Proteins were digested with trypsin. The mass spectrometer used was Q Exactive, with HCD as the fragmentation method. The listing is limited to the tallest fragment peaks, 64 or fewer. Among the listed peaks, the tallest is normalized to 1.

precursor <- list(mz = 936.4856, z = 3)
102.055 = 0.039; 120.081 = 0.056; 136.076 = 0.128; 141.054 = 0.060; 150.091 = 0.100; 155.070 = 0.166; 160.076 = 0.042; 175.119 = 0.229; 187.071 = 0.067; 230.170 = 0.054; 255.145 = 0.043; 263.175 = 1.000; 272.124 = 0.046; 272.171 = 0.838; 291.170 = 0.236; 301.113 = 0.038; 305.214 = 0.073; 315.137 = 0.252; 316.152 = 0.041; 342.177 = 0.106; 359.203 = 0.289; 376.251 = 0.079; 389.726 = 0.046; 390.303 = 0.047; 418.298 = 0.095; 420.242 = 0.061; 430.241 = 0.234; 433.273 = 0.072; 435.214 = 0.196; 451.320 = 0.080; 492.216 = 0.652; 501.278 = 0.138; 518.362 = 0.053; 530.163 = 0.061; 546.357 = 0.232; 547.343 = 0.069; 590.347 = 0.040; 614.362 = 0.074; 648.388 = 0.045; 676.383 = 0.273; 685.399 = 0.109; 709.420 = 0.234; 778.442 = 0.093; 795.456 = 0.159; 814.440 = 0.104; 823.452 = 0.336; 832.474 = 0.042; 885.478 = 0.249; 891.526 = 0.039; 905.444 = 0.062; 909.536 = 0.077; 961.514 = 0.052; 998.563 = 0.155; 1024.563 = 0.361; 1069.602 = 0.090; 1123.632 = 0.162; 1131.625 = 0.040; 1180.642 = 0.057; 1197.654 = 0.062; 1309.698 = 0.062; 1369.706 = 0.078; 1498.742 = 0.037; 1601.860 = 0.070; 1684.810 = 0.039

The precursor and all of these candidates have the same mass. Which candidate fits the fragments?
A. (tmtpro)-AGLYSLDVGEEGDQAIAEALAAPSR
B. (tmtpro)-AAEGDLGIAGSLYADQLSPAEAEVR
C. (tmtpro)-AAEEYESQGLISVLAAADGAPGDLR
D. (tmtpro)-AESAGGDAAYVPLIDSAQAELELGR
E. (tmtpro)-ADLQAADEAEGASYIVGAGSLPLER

A - (tmtpro)-AGLYSLDVGEEGDQAIAEALAAPSR. How many b and y ions match? 23 for A, 2 for B, 2 for C, 2 for D and 3 for E.

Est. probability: 0.95
Ion assignments: Imm-E at 102.055; Imm-Y at 136.076; y(1) at 175.119; int. DVG at 272.124; int. GDQ at 301.113; whole tag at 305.214; int. SLD at 316.152; y(3)-NH3 at 342.177; y(3) at 359.203; b(1) at 376.251; y(4) at 430.241; b(2) at 433.273; y(5) at 501.278; a(3) at 518.362; b(3) at 546.357; y(6) at 614.362; y(7) at 685.399; b(4) at 709.420; b(5)-H2O at 778.442; y(8) at 814.440; y(9) at 885.478; b(6)-H2O at 891.526; b(6) at 909.536; y(10) at 998.563; b(7) at 1024.563; y(11) at 1069.602; b(8) at 1123.632; b(9) at 1180.642; y(12) at 1197.654; b(10) at 1309.698; y(14) at 1369.706; y(15) at 1498.742; y(17) at 1684.810